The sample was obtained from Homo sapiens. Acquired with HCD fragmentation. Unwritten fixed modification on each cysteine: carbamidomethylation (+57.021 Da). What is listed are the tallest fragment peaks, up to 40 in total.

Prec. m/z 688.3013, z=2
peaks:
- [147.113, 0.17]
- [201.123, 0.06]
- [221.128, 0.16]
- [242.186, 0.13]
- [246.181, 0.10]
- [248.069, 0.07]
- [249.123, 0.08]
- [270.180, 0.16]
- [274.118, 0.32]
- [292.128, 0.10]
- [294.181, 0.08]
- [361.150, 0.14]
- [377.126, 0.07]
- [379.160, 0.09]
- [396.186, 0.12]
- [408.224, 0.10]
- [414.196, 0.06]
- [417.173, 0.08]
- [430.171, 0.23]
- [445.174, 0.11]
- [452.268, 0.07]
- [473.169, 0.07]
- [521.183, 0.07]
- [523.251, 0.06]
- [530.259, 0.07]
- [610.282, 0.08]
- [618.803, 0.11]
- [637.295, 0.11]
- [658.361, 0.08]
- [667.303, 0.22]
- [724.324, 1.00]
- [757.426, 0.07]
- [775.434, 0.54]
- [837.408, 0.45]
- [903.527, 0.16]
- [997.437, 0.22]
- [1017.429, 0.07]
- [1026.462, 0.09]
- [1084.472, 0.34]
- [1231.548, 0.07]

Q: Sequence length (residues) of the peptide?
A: Residues: 12.

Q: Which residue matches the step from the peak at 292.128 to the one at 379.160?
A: It works out to 87.032, which fits serine (S) (residue mass 87.032).

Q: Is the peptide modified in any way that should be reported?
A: Yes. On the peptide: carbamylation on the N-terminus.

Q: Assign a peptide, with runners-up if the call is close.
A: [Carbamyl]-TFSCLGGSDNFK, 0.99

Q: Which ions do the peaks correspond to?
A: 147.113 [y1 +K]; 294.181 [y2 +F]; 408.224 [y3 +N]; 523.251 [y4 +D]; 610.282 [y5 +S]; 667.303 [y6 +G]; 724.324 [y7 +G]; 837.408 [y8 +L]; 997.437 [y9 +C]; 1084.472 [y10 +S]; 1231.548 [y11 +F]; 292.128 [b2 +[Carbamyl]-TF]; 379.160 [b3 +S]; 274.118 [b2-18]; 361.150 [b3-18]; 521.183 [b4-18]; 248.069 [int. SC]

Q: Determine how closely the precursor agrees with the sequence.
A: We calculate m/z 688.3010, so the error is +0.5 ppm.

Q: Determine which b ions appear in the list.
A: b2 and b3.